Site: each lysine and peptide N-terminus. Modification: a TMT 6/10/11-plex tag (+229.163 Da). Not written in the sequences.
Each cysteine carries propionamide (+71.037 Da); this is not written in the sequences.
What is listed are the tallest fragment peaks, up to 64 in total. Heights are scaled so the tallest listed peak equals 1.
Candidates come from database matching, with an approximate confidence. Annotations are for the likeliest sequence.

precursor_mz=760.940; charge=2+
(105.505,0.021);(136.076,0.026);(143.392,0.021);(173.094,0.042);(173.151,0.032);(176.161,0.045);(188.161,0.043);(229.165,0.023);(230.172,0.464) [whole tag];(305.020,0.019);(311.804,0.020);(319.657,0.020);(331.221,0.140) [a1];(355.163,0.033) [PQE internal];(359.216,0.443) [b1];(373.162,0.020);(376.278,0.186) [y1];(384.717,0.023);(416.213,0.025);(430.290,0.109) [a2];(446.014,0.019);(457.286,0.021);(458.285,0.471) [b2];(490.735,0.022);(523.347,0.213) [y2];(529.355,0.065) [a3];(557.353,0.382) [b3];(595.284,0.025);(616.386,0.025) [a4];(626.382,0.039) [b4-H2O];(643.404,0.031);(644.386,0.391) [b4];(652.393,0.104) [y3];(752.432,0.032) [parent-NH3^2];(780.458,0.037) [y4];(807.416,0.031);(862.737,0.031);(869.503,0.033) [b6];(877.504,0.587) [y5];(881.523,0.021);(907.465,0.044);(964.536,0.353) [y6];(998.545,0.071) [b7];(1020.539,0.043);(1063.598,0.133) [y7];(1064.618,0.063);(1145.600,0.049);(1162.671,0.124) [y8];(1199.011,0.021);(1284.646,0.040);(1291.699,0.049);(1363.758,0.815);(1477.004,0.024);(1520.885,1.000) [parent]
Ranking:
1. EVVSPQEFK (0.99)
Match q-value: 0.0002 | Protein: Neural cell adhesion molecule 2 (Ncam2, O35136) | Protein positions: 119-127 | Residues the ladder does not order: none

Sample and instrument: Biological source: Mus musculus. Experimental condition: material: brain myelin; mixed conditions: wild type and FA2H knockout at 6, 13 and 17 months. Protease used: trypsin. Note that the instrument was LTQ Orbitrap Velos. These are deconvoluted peaks, so an ion of higher charge, the precursor included, can appear at its 1+ m/z.